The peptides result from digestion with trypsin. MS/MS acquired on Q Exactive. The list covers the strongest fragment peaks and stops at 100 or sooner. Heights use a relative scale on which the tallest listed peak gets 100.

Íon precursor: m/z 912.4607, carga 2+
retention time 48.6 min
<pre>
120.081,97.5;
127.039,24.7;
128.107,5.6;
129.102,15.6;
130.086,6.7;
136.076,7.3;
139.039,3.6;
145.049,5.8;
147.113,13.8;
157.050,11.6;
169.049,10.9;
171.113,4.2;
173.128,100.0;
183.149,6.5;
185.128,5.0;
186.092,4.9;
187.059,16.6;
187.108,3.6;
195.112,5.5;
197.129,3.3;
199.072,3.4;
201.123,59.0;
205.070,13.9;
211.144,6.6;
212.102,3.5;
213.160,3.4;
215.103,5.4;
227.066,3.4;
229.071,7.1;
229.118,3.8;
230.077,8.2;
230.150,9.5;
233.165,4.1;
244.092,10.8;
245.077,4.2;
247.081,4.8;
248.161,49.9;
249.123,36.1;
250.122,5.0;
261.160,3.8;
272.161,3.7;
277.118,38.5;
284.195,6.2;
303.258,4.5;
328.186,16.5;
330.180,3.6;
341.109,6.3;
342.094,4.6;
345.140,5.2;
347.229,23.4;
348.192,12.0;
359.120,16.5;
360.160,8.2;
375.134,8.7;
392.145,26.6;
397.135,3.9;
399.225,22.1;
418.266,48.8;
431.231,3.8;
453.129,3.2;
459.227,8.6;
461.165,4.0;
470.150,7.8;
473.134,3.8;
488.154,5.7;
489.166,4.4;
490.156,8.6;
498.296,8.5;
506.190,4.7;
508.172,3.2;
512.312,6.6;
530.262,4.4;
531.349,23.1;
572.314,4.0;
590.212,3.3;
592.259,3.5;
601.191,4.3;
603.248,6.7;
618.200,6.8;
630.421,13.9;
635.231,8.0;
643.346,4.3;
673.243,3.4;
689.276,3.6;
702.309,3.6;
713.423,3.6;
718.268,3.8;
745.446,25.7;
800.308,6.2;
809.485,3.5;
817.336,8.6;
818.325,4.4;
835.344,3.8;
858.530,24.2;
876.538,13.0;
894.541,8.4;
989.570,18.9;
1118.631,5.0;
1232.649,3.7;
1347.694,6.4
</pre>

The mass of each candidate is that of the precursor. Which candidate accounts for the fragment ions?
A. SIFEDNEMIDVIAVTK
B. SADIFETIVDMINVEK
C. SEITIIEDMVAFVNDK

A

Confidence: 99%
Annotated peaks:
m/z 147.113: y1
m/z 248.161: y2
m/z 347.229: y3
m/z 418.266: y4
m/z 531.349: y5
m/z 630.421: y6
m/z 745.446: y7
m/z 858.530: y8
m/z 989.570: y9
m/z 1232.649: y11
m/z 1347.694: y12
m/z 201.123: b2
m/z 348.192: b3
m/z 592.259: b5
m/z 835.344: b7
m/z 129.102: y1-H2O
m/z 130.086: y1-NH3
m/z 230.150: y2-H2O
m/z 330.180: b3-H2O
m/z 459.227: b4-H2O
m/z 689.276: b6-NH3
m/z 817.336: b7-H2O
m/z 818.325: b7-NH3
m/z 173.128: a2
m/z 171.113: int(AV)
m/z 185.128: int(IA)
m/z 187.108: int(DV-CO)
m/z 213.160: int(VI)
m/z 215.103: int(DV)
m/z 227.066: int(ED-H2O)
m/z 229.118: int(ID)
m/z 230.077: int(DN)
m/z 233.165: int(IF-CO)
m/z 244.092: int(NE)
m/z 245.077: int(ED)
m/z 249.123: int(FE-CO)
m/z 261.160: int(IF)
m/z 272.161: int(AVT)
m/z 277.118: int(FE)
m/z 284.195: int(VIA)
m/z 328.186: int(IDV)
m/z 341.109: int(EDN-H2O)
m/z 359.120: int(EDN)
m/z 360.160: int(MID)
m/z 375.134: int(NEM)
m/z 392.145: int(FED)
m/z 399.225: int(DVIA)
m/z 506.190: int(FEDN)
m/z 120.081: imm(F)